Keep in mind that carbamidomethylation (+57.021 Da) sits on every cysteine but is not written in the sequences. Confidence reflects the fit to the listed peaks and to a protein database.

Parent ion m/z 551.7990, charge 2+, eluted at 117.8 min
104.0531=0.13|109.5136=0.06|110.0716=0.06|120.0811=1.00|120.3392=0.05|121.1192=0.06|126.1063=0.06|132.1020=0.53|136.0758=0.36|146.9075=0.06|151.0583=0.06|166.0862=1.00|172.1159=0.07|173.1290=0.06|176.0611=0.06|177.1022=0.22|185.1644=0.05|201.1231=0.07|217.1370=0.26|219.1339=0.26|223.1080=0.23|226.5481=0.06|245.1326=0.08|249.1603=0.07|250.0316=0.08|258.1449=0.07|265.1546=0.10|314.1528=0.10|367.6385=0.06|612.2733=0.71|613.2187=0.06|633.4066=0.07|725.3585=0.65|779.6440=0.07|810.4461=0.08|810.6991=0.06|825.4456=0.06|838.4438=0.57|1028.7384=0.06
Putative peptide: DRPQDIIVF
Certainty: very high, 98%
Molecular formula: C50H79N13O15 | Precursor neutral mass: 1101.583 Da | Order not fixed by the main ion series: D1-D5
Peak assignments: y1 +F = 166.0862 | y2 +V = 265.1546 | b5 = 612.2733 | b6 +I = 725.3585 | b7 +I = 838.4438 | a7 = 810.4461 | immonium F = 120.0811

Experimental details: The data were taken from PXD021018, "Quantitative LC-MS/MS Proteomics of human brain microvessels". The sample analysed here came from Homo sapiens. Experimental condition: material: brain microvessels; extract: tryptic peptides (FASP). Digestion enzyme: trypsin. Note that the data were acquired on Q Exactive HF with HCD fragmentation.